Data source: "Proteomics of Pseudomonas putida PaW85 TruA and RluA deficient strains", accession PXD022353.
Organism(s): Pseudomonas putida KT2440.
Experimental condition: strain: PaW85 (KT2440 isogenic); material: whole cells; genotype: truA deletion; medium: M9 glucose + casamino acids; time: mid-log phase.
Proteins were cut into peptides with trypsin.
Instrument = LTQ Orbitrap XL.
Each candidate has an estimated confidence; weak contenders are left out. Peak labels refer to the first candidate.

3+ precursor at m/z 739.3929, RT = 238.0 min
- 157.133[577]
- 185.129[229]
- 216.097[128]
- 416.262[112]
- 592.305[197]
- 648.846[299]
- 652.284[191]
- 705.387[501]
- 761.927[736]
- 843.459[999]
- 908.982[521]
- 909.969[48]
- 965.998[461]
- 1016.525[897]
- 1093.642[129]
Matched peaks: y4 = 416.26, y10^2 = 592.31, y11^2 = 648.85, y12^2 = 705.39, y13^2 = 761.93, y15^2 = 908.98, y16^2 = 966.00, y17^2 = 1016.53, b2 = 185.13, a2 = 157.13, internal TN = 216.10
Best candidate: ALTNMYLLLHLMDRDLAGR 99%
Mods: none
Error: -1.7 ppm
Explained intensity: 77%
Bonds covered: 8 of 18
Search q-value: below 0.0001
From protein: Chromosome partitioning protein ParA (PP_0693, Q88Q05)
Organism: Pseudomonas putida
Observed mass: 2215.157 Da
Residues whose order the peaks leave open: A1-L2, M5-Y6, H10-D15, L16-R19